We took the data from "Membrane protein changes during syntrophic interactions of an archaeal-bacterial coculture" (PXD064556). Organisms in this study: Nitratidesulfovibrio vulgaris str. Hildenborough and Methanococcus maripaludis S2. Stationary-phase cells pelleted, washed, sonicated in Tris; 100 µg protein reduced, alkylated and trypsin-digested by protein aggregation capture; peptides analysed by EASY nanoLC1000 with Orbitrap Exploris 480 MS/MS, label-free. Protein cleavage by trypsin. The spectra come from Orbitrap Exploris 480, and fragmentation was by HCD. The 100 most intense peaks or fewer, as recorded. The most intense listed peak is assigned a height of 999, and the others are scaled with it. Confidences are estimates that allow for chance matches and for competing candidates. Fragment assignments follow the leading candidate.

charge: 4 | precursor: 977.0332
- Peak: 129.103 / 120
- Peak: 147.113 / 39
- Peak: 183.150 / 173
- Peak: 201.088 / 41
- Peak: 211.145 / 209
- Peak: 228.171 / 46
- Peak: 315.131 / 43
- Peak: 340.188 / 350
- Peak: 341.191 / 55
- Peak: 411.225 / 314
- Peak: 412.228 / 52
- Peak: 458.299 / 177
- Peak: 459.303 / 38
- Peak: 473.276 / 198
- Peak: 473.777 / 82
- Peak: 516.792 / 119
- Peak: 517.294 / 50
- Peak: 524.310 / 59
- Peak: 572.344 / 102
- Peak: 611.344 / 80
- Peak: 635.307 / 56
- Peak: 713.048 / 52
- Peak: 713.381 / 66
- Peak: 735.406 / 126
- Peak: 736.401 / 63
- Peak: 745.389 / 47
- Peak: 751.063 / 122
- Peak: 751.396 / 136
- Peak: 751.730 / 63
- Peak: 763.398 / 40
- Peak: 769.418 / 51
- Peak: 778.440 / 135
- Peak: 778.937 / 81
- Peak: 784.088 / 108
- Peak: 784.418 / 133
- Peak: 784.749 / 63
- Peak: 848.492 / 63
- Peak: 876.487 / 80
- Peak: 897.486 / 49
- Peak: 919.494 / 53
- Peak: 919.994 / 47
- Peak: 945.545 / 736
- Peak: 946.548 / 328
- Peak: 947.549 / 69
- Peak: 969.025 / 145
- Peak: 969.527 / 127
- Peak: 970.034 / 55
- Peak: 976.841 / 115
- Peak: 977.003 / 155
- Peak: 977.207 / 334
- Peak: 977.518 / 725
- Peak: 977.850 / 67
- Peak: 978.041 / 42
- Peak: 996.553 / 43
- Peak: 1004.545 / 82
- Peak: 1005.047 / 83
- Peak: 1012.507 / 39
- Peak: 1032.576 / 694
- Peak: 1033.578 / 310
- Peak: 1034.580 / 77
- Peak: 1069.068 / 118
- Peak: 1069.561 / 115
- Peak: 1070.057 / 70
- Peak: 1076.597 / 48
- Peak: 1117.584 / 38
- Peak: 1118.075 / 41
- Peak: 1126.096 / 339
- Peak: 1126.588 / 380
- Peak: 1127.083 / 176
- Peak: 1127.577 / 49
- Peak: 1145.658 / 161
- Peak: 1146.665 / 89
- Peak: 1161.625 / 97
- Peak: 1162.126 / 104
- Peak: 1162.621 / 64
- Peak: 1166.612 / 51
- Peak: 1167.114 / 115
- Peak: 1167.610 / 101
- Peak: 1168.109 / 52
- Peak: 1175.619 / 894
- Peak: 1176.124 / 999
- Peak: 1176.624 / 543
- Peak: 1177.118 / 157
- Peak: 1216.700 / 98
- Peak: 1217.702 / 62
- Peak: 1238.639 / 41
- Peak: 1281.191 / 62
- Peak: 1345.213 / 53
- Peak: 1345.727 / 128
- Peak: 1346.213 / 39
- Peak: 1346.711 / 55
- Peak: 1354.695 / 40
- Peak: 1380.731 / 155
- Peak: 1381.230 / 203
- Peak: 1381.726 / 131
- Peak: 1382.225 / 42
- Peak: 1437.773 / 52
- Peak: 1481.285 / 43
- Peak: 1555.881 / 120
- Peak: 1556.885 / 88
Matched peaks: 147.113 y1, 458.299 y4, 572.344 y5, 735.406 y6, 848.492 y7, 945.545 y8, 473.276 y8++, 1032.576 y9, 516.792 y9++, 1145.658 y10, 1216.700 y11, 1555.881 y14, 778.440 y14++, 228.171 b2, 635.307 b5, 763.398 b6, 876.487 b7, 1076.597 b9, 1354.695 b11, 919.494 b16++, 969.025 b17++, 1004.545 b18++, 1069.068 b19++, 713.048 b19+++, 1126.096 b20++, 751.063 b20+++, 1175.619 b21++, 784.088 b21+++, 1345.213 b24++, 1380.731 b25++, 129.103 y1-H2O, 211.145 b2-NH3, 745.389 b6-H2O, 1117.584 b20-NH3++, 1166.612 b21-H2O++, 1167.114 b21-NH3++, 201.088 int AE, 315.131 int AEN, 340.188 int PLE, 411.225 int PLEA, 524.310 int PLEAI, 611.344 int PLEAIS, 341.191 int PLE M+1, 412.228 int PLEA M+1, 459.303 y4 M+1, 473.777 y8++ M+1, 517.294 y9++ M+1, 713.381 b19+++ M+1, 751.396 b20+++ M+1, 751.730 b20+++ M+2, 778.937 y14++ M+1, 784.418 b21+++ M+1, 784.749 b21+++ M+2, 919.994 b16++ M+1, 946.548 y8 M+1, 947.549 y8 M+2, 969.527 b17++ M+1, 970.034 b17++ M+2, 1005.047 b18++ M+1, 1033.578 y9 M+1, 1034.580 y9 M+2, 1069.561 b19++ M+1, 1070.057 b19++ M+2, 1126.588 b20++ M+1, 1127.083 b20++ M+2, 1127.577 b20++ M+3, 1146.665 y10 M+1, 1167.610 b21-NH3++ M+1, 1168.109 b21-NH3++ M+2, 1176.124 b21++ M+1, 1176.624 b21++ M+2, 1177.118 b21++ M+3, 1217.702 y11 M+1, 1345.727 b24++ M+1, 1381.230 b25++ M+1, 1381.726 b25++ M+2, 1382.225 b25++ M+3, 1556.885 y14 M+1
Candidate peptides:
1. VKYEDKISLYDAKGNLVAENVPLEAISPLYNPTIK (99%)
Formula: C179H286N42O55
Precursor error: +4.2 ppm
Matched intensity: 83%
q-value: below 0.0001
Precursor neutral mass: 3904.104 Da
Order not shown by the fragments: V1-K2, Y3-D5, S8-L9, Y10-D11, A12-L16, P22-E24, P32-I34